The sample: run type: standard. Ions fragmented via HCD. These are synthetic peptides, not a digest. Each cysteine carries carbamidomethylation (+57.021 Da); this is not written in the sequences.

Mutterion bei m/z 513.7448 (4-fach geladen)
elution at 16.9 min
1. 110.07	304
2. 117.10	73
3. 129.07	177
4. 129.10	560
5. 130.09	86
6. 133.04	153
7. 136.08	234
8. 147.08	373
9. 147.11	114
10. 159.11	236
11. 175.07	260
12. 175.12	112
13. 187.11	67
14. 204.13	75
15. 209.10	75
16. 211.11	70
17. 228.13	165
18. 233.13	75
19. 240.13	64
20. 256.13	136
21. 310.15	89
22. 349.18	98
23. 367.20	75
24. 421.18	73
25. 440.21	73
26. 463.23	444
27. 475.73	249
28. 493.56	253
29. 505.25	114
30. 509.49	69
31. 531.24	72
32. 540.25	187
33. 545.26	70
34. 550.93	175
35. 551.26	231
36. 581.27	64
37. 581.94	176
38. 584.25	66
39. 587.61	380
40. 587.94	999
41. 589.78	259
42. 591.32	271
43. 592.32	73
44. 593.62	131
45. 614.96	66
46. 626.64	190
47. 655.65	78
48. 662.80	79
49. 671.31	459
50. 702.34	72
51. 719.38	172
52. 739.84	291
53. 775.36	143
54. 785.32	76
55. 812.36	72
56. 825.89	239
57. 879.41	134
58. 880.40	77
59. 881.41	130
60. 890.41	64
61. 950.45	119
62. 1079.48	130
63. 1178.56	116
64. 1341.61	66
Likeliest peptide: SSVQTAHYVEACQKNSSR
Chance of being right: 0.99
Modifications: only the fixed ones | Formula: C83H134N28O31S | Theoretical neutral mass: 2050.9491 Da | Explained intensity: 66% | Bond coverage: 16 of 17 | Precursor neutral mass: 2050.950 Da
Peak assignments:
110.07: imm H
133.04: imm C(cam)
136.08: imm Y
147.08: a2
159.11: internal SV-CO
175.07: b2
175.12: y1
187.11: internal SV
209.10: internal AH
228.13: internal VQ
256.13: b3-H2O
310.15: internal TAH
349.18: y3
440.21: y7++
463.23: y4
475.73: y8++
493.56: y12+++
509.49: precursor-NH3++++
531.24: y9-H2O++
540.25: y9++
550.93: y14+++
551.26: y14+++ isotope
581.27: y10-NH3++
589.78: y10++
591.32: y5
593.62: y15+++
626.64: y16+++
655.65: y17+++
662.80: y11-NH3++
671.31: y11++
719.38: y6
739.84: y12++
775.36: y13++
825.89: y14++
879.41: y7
881.41: y15-NH3++
950.45: y8
1079.48: y9
1178.56: y10
1341.61: y11